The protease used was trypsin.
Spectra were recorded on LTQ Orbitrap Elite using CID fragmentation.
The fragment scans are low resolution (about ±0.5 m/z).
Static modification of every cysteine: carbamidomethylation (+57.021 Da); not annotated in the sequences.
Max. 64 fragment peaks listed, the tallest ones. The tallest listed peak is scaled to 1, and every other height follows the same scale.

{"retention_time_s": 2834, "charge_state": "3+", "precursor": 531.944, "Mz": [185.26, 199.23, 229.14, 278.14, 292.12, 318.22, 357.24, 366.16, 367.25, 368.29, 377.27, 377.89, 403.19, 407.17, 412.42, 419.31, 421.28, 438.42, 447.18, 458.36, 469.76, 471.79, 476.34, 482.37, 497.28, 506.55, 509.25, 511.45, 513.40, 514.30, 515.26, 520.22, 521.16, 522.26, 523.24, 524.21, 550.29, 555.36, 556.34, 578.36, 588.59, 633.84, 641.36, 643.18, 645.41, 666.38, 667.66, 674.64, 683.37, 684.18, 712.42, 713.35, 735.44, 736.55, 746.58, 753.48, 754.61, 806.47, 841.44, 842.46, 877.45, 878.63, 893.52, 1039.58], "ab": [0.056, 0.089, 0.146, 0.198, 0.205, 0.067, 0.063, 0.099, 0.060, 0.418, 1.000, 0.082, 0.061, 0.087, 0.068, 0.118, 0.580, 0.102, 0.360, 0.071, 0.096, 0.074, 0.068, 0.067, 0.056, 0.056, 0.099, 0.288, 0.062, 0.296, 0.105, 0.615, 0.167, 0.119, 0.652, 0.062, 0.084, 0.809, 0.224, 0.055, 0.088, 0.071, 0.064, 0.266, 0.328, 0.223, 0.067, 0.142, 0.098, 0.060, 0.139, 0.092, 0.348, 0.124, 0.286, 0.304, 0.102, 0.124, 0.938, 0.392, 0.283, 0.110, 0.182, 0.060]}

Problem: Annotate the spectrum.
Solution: y2 229.14; y3 357.24; y4 458.36; y5 555.36; y7 753.48; y7^2 377.27; b2 292.12; b5 641.36; b6 712.42; b7 841.44; b8^2 469.76; b9 1039.58; b9^2 520.22; b12^2 683.37; y7-H2O^2 368.29; y11-H2O^2 578.36; b3-H2O 403.19; b9-H2O^2 511.45; b3 or b7^2 421.28; y5 isotope 556.34; y7 isotope 754.61; b7 isotope 842.46

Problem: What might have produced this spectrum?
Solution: YKEGYAEPTPTKPL (very high, 99%)

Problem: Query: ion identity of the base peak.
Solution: The ion at m/z 377.27 is y7^2, corresponding to the last 7 residues (PTPTKPL), charge 2+.

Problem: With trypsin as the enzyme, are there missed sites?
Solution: 1 altogether: after K2.

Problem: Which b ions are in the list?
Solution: b2, b5, b6, b7, b8, b9 and b12.

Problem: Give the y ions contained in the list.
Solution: y2, y3, y4, y5 and y7.